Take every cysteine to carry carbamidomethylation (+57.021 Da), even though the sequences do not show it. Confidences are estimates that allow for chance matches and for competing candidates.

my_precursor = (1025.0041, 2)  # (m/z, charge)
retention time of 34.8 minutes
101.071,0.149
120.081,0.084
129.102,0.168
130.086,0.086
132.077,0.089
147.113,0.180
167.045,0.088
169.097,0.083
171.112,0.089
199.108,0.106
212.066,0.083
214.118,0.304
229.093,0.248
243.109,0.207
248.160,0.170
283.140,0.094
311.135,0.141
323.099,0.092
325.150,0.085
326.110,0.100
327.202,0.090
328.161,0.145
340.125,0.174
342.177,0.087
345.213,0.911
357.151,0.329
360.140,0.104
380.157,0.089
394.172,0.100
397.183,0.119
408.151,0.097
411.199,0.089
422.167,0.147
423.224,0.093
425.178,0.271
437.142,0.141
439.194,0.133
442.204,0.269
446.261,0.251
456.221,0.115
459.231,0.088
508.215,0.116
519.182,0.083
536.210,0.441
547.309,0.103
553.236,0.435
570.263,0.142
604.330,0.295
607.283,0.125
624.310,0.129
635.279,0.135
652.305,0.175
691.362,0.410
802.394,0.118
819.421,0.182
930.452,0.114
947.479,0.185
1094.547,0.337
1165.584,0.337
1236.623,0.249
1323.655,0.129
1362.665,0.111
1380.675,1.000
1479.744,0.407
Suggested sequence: GGVNNQVGSAAFQQSGTTPTK
Estimated probability: 0.99
Could also be: -
Modifications: none | Mass error: +0.7 ppm | Backbone bonds with an ion: 18 of 20 | Measured neutral mass: 2047.994 Da | Residues the ladder does not order: G1-V3
Peak annotations:
mz,ion
101.07,immonium Q
120.08,immonium F
129.10,y1-H2O
130.09,y1-NH3
147.11,y1
171.11,internal-TP-CO
199.11,internal-TP
214.12,b3
229.09,internal-NN
243.11,internal-NQ
248.16,y2
311.14,b4-NH3
327.20,y3-H2O
328.16,b4
342.18,internal-NQV
345.21,y3
357.15,internal-NNQ
425.18,b5-NH3
442.20,b5
446.26,y4
456.22,internal-VNNQ
547.31,y5
553.24,b6-NH3
570.26,b6
604.33,y6
652.31,b7-NH3
691.36,y7
802.39,y8-NH3
819.42,y8
930.45,y9-NH3
947.48,y9
1094.55,y10
1165.58,y11
1236.62,y12
1323.66,y13
1362.67,y14-H2O
1380.68,y14
1479.74,y15

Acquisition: The sample material stems from Synechococcus elongatus PCC 7942 = FACHB-805. The study examines how thylakoid membranes and photosynthetic complexes are formed in the cyanobacterium Synechococcus elongatus PCC 7942. Thylakoid biogenesis was modulated by light: cultures were grown 14 days under growth light or high light, then the high-light culture was moved to low light for 5 days. Thylakoid membrane proteomes were compared across these stages by label-free quantification. Conditions of this sample: strain: PCC 7942; material: isolated thylakoid membranes; genotype: wild type; medium: BG11; treatment: growth light (40 µmol photons m-2 s-1); time: 14 days. Cleaved with trypsin. Instrument for these spectra: Q Exactive.